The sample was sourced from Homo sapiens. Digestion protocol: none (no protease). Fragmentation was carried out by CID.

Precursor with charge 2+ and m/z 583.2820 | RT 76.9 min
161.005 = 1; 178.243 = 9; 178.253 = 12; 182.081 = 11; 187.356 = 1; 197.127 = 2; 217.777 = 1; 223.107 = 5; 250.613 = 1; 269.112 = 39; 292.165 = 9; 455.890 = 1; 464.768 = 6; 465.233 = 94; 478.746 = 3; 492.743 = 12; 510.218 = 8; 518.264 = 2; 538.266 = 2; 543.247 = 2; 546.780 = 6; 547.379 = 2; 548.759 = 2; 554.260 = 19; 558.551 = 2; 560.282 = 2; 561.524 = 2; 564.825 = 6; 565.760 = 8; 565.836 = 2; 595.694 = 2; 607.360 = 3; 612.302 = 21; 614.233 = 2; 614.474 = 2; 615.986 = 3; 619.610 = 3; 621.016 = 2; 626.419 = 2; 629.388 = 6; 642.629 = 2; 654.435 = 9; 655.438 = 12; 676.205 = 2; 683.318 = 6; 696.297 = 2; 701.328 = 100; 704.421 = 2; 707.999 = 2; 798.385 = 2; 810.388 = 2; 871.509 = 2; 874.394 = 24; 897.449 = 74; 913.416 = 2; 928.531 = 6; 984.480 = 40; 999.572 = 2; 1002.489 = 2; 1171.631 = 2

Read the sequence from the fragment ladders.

Precursor neutral mass is 1164.549 Da (m/z 583.2820, charge state 2+).

y series, C-terminal end first, starting from the mass of water plus a proton (19.018):
y1 182.081: +163.063 = Y
y2 269.112: +87.031 = S
y4 465.233: +196.121 = a gap that fits P + V (order open)
y5 612.302: +147.069 = F
y7 874.394: +262.092 = a gap that fits D + F, or M + M (order open)
y8 1002.489: +128.095 = K
Subtracting the last y ion from MH+: 163.07 = Y

b series, reading in from the N-terminus, initial value a proton (1.007):
b2 292.165: +291.158 = a gap that fits K + Y (order open)
b4 554.260: +262.095 = a gap that fits D + F, or M + M (order open)
b5 701.328: +147.068 = F
b6 798.385: +97.057 = P
b7 897.449: +99.064 = V
b8 984.480: +87.031 = S
Last b -> MH+ - H2O (whole peptide): 163.07 = Y

Result: YK<gap 262.095>FPVSY, incomplete where a mass is shown.

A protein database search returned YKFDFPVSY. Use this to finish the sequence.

The gap of 262.095 is FD, calculated 262.095.
Whole peptide: calculated 1164.549 Da, measured 1164.549.

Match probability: 99%
Peak assignments: 182.081 = y1; 197.127 = int(PV); 269.112 = y2; 292.165 = b2; 465.233 = y4; 492.743 = b8^2; 538.266 = int(KFDF); 554.260 = b4; 612.302 = y5; 683.318 = b5-H2O; 701.328 = b5; 798.385 = b6; 874.394 = y7; 897.449 = b7; 984.480 = b8; 1002.489 = y8